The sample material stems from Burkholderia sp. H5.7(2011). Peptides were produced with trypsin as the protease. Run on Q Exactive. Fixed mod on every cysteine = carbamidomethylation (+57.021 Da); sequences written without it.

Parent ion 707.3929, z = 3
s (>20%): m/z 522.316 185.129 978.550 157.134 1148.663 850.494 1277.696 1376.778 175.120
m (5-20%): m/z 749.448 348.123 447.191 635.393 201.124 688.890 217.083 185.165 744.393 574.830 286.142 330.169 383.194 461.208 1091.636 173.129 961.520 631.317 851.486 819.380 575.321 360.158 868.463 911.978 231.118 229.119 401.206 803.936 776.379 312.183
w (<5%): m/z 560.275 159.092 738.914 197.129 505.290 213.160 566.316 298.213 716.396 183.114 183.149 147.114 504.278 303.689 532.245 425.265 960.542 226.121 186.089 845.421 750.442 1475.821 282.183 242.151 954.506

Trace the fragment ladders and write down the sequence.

With a charge of 3+, the precursor at m/z 707.3929 amounts to 2119.157 Da as a neutral molecule.

y ladder, starting at 19.018 for water plus a proton, read from the C-terminus:
y1 175.120: +156.102 = R
y2 312.183: +137.063 = H
y3 425.265: +113.082 = L/I
y4 522.316: +97.051 = P
y5 635.393: +113.077 = L/I
y6 749.448: +114.055 = N
y7 850.494: +101.046 = T
y8 978.550: +128.056 = Q
y9 1091.636: +113.086 = L/I
y10 1148.663: +57.027 = G
y11 1277.696: +129.033 = E
y12 1376.778: +99.082 = V
Step from the last y ion to MH+: 743.39 = a gap of unknown composition

b ions: N-terminus first, starting mass one proton (1.007):
b2 185.129: +184.122 = a gap, perhaps A + L/I
b3 298.213: +113.084 = L/I
b? 744.393: +446.180 = a gap of unknown composition

These steps get as far as (184.122 Da)L(446.180 Da)VEGLQTNLPLHR, leaving the gaps open. L = Leu or Ile.

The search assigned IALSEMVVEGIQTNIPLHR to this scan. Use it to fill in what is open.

184.122: IA, 184.121 by calculation
446.180: SEMV, 446.184 by calculation
Whole peptide: calculated 2119.146 Da, measured 2119.157.

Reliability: 0.99
Assignments:
| m/z | ion |
|---|---|
| 157.134 | a_2 |
| 173.129 | internal LS-CO |
| 175.120 | y_1 |
| 183.114 | internal LS-H2O |
| 185.129 | b_2 |
| 201.124 | internal LS |
| 217.083 | internal SE |
| 229.119 | internal VE |
| 231.118 | internal MV |
| 242.151 | internal IQ |
| 286.142 | internal VEG |
| 298.213 | b_3 |
| 312.183 | y_2 |
| 330.169 | internal LSE |
| 348.123 | internal SEM |
| 360.158 | internal EMV |
| 401.206 | internal ALSE |
| 425.265 | y_3 |
| 447.191 | internal SEMV |
| 461.208 | internal LSEM |
| 505.290 | y_4-NH3 |
| 522.316 | y_4 |
| 566.316 | y_10-NH3++ |
| 574.830 | y_10++ |
| 635.393 | y_5 |
| 688.890 | y_12++ |
| 744.393 | b_7 |
| 749.448 | y_6 |
| 803.936 | y_14++ |
| 850.494 | y_7 |
| 868.463 | y_15++ |
| 911.978 | y_16++ |
| 954.506 | b_9-H2O |
| 960.542 | y_8-H2O |
| 961.520 | y_8-NH3 |
| 978.550 | y_8 |
| 1091.636 | y_9 |
| 1148.663 | y_10 |
| 1277.696 | y_11 |
| 1376.778 | y_12 |
| 1475.821 | y_13 |